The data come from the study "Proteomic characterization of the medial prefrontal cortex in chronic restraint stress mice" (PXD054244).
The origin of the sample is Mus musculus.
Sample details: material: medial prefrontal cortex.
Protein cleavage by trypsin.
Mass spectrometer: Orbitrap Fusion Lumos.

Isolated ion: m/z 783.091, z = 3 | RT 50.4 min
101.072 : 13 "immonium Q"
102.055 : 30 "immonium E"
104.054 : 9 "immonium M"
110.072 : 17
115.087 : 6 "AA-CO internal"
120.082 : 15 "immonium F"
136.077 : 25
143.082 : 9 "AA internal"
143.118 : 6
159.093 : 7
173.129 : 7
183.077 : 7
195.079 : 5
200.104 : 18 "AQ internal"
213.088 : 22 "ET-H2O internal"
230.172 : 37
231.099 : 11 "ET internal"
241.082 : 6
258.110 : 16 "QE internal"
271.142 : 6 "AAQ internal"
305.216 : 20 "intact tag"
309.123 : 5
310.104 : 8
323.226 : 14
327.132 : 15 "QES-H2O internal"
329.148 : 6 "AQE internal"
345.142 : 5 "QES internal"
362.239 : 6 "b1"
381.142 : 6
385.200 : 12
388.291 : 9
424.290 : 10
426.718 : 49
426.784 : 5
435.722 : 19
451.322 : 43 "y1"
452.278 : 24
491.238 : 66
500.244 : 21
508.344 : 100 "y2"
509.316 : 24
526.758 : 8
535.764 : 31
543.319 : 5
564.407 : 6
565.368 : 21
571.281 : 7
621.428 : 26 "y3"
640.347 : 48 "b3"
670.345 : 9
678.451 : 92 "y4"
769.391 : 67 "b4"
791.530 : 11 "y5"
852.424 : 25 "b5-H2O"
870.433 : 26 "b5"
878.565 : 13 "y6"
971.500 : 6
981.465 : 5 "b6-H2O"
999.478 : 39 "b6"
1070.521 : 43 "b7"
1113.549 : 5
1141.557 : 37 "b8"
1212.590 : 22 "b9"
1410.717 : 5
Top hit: (tmtpro)-GFMETEAAAQESLGLGK(tmtpro) (almost certain, 99%)
Bond coverage: 14 of 16 | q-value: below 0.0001 | From protein: Liprin-alpha-2 (Ppfia2, Q8BSS9) | Taxon: Mus musculus